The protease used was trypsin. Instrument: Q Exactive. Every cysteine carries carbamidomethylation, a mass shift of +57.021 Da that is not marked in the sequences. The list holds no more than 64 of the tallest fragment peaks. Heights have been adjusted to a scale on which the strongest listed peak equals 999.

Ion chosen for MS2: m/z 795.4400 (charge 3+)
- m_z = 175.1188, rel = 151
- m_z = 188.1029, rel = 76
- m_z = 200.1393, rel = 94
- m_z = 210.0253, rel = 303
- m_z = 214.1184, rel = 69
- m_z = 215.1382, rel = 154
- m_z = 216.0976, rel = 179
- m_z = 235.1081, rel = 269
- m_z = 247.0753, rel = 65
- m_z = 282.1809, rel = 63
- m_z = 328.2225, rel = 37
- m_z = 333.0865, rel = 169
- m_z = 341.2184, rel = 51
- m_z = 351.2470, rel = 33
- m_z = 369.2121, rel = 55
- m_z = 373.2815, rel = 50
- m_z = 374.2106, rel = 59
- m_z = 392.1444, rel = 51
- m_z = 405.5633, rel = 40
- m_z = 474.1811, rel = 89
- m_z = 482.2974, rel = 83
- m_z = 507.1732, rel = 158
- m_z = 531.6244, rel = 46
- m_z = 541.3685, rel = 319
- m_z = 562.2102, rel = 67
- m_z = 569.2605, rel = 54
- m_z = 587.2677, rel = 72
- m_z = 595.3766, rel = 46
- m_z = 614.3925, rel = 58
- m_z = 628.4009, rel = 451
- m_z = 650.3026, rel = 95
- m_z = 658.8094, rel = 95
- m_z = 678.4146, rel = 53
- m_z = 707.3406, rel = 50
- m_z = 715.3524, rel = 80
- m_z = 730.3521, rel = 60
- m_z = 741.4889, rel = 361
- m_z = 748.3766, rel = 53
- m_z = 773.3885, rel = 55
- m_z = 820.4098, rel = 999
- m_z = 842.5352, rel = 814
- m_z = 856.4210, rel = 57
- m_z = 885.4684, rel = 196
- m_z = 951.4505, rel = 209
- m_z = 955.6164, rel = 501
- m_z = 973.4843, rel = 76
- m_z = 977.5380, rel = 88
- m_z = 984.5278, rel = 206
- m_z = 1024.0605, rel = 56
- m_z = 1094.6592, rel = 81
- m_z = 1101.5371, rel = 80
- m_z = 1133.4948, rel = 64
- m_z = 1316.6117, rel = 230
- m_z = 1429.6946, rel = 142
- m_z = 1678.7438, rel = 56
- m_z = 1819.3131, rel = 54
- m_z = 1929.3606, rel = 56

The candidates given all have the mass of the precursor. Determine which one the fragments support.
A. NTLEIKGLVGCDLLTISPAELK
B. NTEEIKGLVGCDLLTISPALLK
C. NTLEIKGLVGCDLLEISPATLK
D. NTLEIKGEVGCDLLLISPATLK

NTEEIKGLVGCDLLTISPALLK, listed as B. Matched b and y ions by option: 1 for A, 15 for B, 1 for C and 9 for D.

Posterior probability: 99%
Annotated peaks: 842.5352 [y8+], 955.6164 [y9+], 628.4009 [y6+], 741.4889 [y7+], 541.3685 [y5+], 1316.6117 [b12+], 984.5278 [b9+], 885.4684 [b8+], 216.0976 [b2+], 333.0865 [int GCD], 215.1382 [int LT], 1429.6946 [b13+], 650.3026 [b12-NH3++], 658.8094 [b12++], 474.1811 [b4+], 715.3524 [b6+], 188.1029 [a2+], 587.2677 [b5+], 282.1809 [int PAL], 369.2121 [int ISPA], 569.2605 [b5-H2O+], 373.2815 [y3+], 328.2225 [int LLT]